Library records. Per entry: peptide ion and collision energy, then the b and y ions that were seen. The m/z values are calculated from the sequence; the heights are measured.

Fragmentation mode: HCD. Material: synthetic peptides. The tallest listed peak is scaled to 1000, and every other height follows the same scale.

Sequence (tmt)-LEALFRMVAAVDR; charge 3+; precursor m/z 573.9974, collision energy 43
mass_to_charge 175.119, ab 1000, ann y1 / mass_to_charge 290.146, ab 50, ann y2 / mass_to_charge 343.254, ab 90, ann b1 / mass_to_charge 389.214, ab 40, ann y3 / mass_to_charge 459.253, ab 10, ann y8^2 /
mass_to_charge 460.251, ab 80, ann y4 / mass_to_charge 472.297, ab 170, ann b2 / mass_to_charge 480.297, ab 110, ann b6^2 / mass_to_charge 531.289, ab 180, ann y5 / mass_to_charge 532.787, ab 10, ann y9^2 /
mass_to_charge 543.334, ab 240, ann b3 / mass_to_charge 545.818, ab 30, ann b7^2 / mass_to_charge 589.329, ab 10, ann y10^2 / mass_to_charge 595.352, ab 50, ann b8^2 / mass_to_charge 624.848, ab 70, ann y11^2 /
mass_to_charge 630.357, ab 110, ann y6 / mass_to_charge 630.870, ab 110, ann b9^2 / mass_to_charge 656.418, ab 190, ann b4 / mass_to_charge 666.389, ab 120, ann b10^2 / mass_to_charge 689.369, ab 30, ann y12^2 /
mass_to_charge 715.923, ab 20, ann b11^2 / mass_to_charge 761.397, ab 100, ann y7 / mass_to_charge 773.437, ab 90, ann b12^2 / mass_to_charge 803.486, ab 30, ann b5

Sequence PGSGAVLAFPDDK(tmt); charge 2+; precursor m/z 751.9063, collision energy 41
mass_to_charge 155.081, ab 270, ann b2 / mass_to_charge 242.114, ab 320, ann b3 / mass_to_charge 299.135, ab 280, ann b4 / mass_to_charge 370.172, ab 840, ann b5 / mass_to_charge 376.276, ab 1000, ann y1 /
mass_to_charge 469.241, ab 230, ann b6 / mass_to_charge 491.303, ab 540, ann y2 / mass_to_charge 582.325, ab 50, ann b7 / mass_to_charge 606.330, ab 90, ann y3 / mass_to_charge 653.362, ab 10, ann b8 /
mass_to_charge 703.382, ab 720, ann y4 / mass_to_charge 850.451, ab 160, ann y5 / mass_to_charge 921.488, ab 90, ann y6 / mass_to_charge 1034.572, ab 40, ann y7

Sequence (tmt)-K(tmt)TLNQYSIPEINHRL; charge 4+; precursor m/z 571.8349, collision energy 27
mass_to_charge 132.102, ab 91, ann y1 / mass_to_charge 439.746, ab 818, ann y7^2 / mass_to_charge 458.305, ab 136, ann b4^2 / mass_to_charge 496.288, ab 45, ann y8^2 / mass_to_charge 522.334, ab 545, ann b5^2 /
mass_to_charge 539.305, ab 182, ann y4 / mass_to_charge 603.866, ab 273, ann b6^2 / mass_to_charge 647.382, ab 1000, ann b7^2 / mass_to_charge 652.389, ab 136, ann y5 / mass_to_charge 703.924, ab 409, ann b8^2 /
mass_to_charge 781.432, ab 91, ann y6 / mass_to_charge 878.484, ab 636, ann y7

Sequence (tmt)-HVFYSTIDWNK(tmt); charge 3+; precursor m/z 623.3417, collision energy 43
mass_to_charge 184.118, ab 20, ann b1^2 / mass_to_charge 233.652, ab 70, ann b2^2 / mass_to_charge 307.187, ab 180, ann b3^2 / mass_to_charge 367.229, ab 960, ann b1 / mass_to_charge 376.276, ab 430, ann y1 /
mass_to_charge 388.718, ab 70, ann b4^2 / mass_to_charge 432.234, ab 30, ann b5^2 / mass_to_charge 466.298, ab 1000, ann b2 / mass_to_charge 490.319, ab 610, ann y2 / mass_to_charge 613.366, ab 630, ann b3 /
mass_to_charge 676.398, ab 230, ann y3 / mass_to_charge 776.429, ab 130, ann b4 / mass_to_charge 791.425, ab 200, ann y4 / mass_to_charge 863.461, ab 50, ann b5 / mass_to_charge 904.509, ab 20, ann y5 /
mass_to_charge 964.509, ab 20, ann b6 / mass_to_charge 1192.620, ab 20, ann b8

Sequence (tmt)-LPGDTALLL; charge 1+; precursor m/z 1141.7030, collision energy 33
mass_to_charge 343.254, ab 1000, ann b1 / mass_to_charge 440.307, ab 40, ann b2 / mass_to_charge 497.328, ab 40, ann b3 / mass_to_charge 612.355, ab 580, ann b4 / mass_to_charge 713.403, ab 170, ann b5 /
mass_to_charge 784.440, ab 570, ann b6 / mass_to_charge 799.456, ab 330, ann y8 / mass_to_charge 897.524, ab 660, ann b7 / mass_to_charge 1010.608, ab 330, ann b8

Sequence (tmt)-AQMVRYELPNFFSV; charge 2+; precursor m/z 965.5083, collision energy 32
mass_to_charge 118.086, ab 10, ann y1 / mass_to_charge 205.118, ab 130, ann y2 / mass_to_charge 301.207, ab 150, ann b1 / mass_to_charge 352.187, ab 50, ann y3 / mass_to_charge 429.266, ab 100, ann b2 /
mass_to_charge 499.255, ab 20, ann y4 / mass_to_charge 554.295, ab 220, ann b7^2 / mass_to_charge 560.306, ab 80, ann b3 / mass_to_charge 610.837, ab 250, ann b8^2 / mass_to_charge 659.375, ab 150, ann b4 /
mass_to_charge 710.351, ab 210, ann y6 / mass_to_charge 716.384, ab 740, ann b10^2 / mass_to_charge 789.919, ab 1000, ann b11^2 / mass_to_charge 823.435, ab 50, ann y7 / mass_to_charge 863.453, ab 870, ann b12^2 /
mass_to_charge 906.969, ab 430, ann b13^2 / mass_to_charge 978.539, ab 20, ann b6 / mass_to_charge 1107.582, ab 210, ann b7 / mass_to_charge 1220.666, ab 240, ann b8 / mass_to_charge 1271.642, ab 20, ann y10 /
mass_to_charge 1370.710, ab 20, ann y11 / mass_to_charge 1431.762, ab 50, ann b10 / mass_to_charge 1501.751, ab 20, ann y12 / mass_to_charge 1578.830, ab 30, ann b11 / mass_to_charge 1629.809, ab 30, ann y13

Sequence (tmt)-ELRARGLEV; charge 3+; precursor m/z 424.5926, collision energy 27
mass_to_charge 118.086, ab 120, ann y1 / mass_to_charge 314.703, ab 50, ann b3^2 / mass_to_charge 359.213, ab 490, ann b1 / mass_to_charge 360.213, ab 70, ann y3 / mass_to_charge 428.272, ab 10, ann b5^2 /
mass_to_charge 457.283, ab 1000, ann y8^2 / mass_to_charge 573.336, ab 10, ann y5 / mass_to_charge 577.846, ab 30, ann b8^2 / mass_to_charge 644.373, ab 30, ann y6

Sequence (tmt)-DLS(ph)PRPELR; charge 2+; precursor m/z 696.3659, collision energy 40
mass_to_charge 175.119, ab 660, ann y1 / mass_to_charge 288.203, ab 1000, ann y2 / mass_to_charge 345.197, ab 950, ann b1 / mass_to_charge 384.230, ab 170, ann y6^2 / mass_to_charge 458.281, ab 250, ann b2 /
mass_to_charge 514.298, ab 430, ann y4 / mass_to_charge 767.452, ab 240, ann y6

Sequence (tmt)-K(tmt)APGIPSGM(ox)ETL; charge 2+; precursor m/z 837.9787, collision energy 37
mass_to_charge 132.102, ab 106, ann y1 / mass_to_charge 233.150, ab 200, ann y2 / mass_to_charge 509.228, ab 24, ann y4 / mass_to_charge 511.842, ab 82, ann b6^2 / mass_to_charge 555.358, ab 271, ann b7^2 /
mass_to_charge 583.869, ab 800, ann b8^2 / mass_to_charge 587.428, ab 964, ann b1 / mass_to_charge 657.386, ab 153, ann b9^2 / mass_to_charge 658.465, ab 871, ann b2 / mass_to_charge 721.908, ab 141, ann b10^2 /
mass_to_charge 750.334, ab 200, ann y7 / mass_to_charge 755.518, ab 24, ann b3 / mass_to_charge 772.431, ab 35, ann b11^2 / mass_to_charge 812.539, ab 777, ann b4 / mass_to_charge 925.624, ab 1000, ann b5 /
mass_to_charge 1017.492, ab 12, ann y10 / mass_to_charge 1109.708, ab 71, ann b7 / mass_to_charge 1166.730, ab 71, ann b8

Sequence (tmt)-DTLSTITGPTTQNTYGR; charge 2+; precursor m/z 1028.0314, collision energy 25
mass_to_charge 175.119, ab 140, ann y1 / mass_to_charge 232.140, ab 120, ann y2 / mass_to_charge 345.197, ab 870, ann b1 / mass_to_charge 446.245, ab 420, ann b2 / mass_to_charge 559.329, ab 700, ann b3 /
mass_to_charge 610.294, ab 100, ann y5 / mass_to_charge 646.361, ab 450, ann b4 / mass_to_charge 747.409, ab 580, ann b5 / mass_to_charge 860.493, ab 1000, ann b6 / mass_to_charge 961.540, ab 700, ann b7 /
mass_to_charge 1018.562, ab 390, ann b8 / mass_to_charge 1037.501, ab 520, ann y9 / mass_to_charge 1094.522, ab 550, ann y10 / mass_to_charge 1195.570, ab 780, ann y11 / mass_to_charge 1308.654, ab 120, ann y12 /
mass_to_charge 1409.702, ab 110, ann y13 / mass_to_charge 1496.734, ab 160, ann y14